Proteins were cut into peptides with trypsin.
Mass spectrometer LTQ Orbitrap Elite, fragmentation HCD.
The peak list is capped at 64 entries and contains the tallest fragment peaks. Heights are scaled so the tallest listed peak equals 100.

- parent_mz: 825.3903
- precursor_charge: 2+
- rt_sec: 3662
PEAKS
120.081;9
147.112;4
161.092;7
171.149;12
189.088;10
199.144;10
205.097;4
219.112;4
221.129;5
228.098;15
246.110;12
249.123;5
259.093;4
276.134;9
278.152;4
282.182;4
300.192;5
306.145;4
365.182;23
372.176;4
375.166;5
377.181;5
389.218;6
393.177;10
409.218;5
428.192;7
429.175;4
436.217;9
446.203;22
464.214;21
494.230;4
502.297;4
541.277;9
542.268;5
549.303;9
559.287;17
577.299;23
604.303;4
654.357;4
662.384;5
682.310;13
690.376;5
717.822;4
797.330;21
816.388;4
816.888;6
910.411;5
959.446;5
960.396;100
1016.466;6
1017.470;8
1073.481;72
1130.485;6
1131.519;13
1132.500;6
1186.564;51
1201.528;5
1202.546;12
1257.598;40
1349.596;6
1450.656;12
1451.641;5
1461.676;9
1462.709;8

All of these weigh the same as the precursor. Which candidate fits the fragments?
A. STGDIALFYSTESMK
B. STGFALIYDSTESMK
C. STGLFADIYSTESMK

Candidate B: STGFALIYDSTESMK. How many b and y ions does each candidate match? 8 for A, 17 for B and 10 for C.

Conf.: 0.99
Annotation:
imm F	120.08
y1	147.11
a2	161.09
b2	189.09
GF internal	205.10
FA internal	219.11
b3-H2O	228.10
b3	246.11
GFA internal	276.13
y2	278.15
TGF internal	306.15
y3	365.18
b4-H2O	375.17
TGFA internal	377.18
GFAL internal	389.22
b4	393.18
a5	436.22
b5-H2O	446.20
b5	464.21
y4	494.23
a6	549.30
b6-H2O	559.29
b6	577.30
a7	662.38
y6	682.31
b7	690.38
y7	797.33
p-H2O++	816.39
p-NH3++	816.89
y8	960.40
y9	1073.48
y10	1186.56
y11	1257.60
y13	1461.68